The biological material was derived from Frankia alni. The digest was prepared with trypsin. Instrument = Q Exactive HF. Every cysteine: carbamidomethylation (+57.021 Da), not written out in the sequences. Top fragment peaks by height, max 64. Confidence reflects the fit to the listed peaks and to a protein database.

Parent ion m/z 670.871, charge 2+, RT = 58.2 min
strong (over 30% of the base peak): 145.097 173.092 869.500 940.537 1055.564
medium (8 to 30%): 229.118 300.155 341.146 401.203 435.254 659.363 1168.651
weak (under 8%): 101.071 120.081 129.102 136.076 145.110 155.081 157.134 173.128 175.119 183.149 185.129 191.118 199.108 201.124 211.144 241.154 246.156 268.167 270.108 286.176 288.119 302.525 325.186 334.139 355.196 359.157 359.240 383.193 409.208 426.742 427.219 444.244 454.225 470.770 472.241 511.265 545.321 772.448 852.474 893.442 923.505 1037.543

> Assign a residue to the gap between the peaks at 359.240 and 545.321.
With a residue mass of 186.079, tryptophan (W) matches the gap of 186.081.

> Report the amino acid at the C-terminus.
Arginine (R).

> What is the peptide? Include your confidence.
- TALDAPLNWIAR, probability 99%

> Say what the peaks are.
* 869.500 = y7+
* 173.092 = b2+
* 1055.564 = y9+
* 940.537 = y8+
* 145.097 = a2+
* 435.254 = y7++
* 1168.651 = y10+
* 229.118 = LD internal
* 300.155 = ALD internal
* 659.363 = y5+
* 401.203 = b4+
* 772.448 = y6+
* 175.119 = y1+
* 246.156 = y2+
* 286.176 = b3+
* 470.770 = y8++
* 545.321 = y4+
* 383.193 = b4-H2O+
* 359.240 = y3+
* 201.124 = LD-CO internal
* 157.134 = AL-CO internal
* 185.129 = AL internal
* 852.474 = y7-NH3+
* 472.241 = b5+
* 325.186 = PLN internal
* 183.149 = PL-CO internal
* 268.167 = b3-H2O+
* 155.081 = b2-H2O+
* 444.244 = a5+
* 426.742 = y7-NH3++
* 211.144 = PL internal
* 511.265 = PLNW internal
* 923.505 = y8-NH3+

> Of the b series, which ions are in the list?
b2, b3, b4 and b5.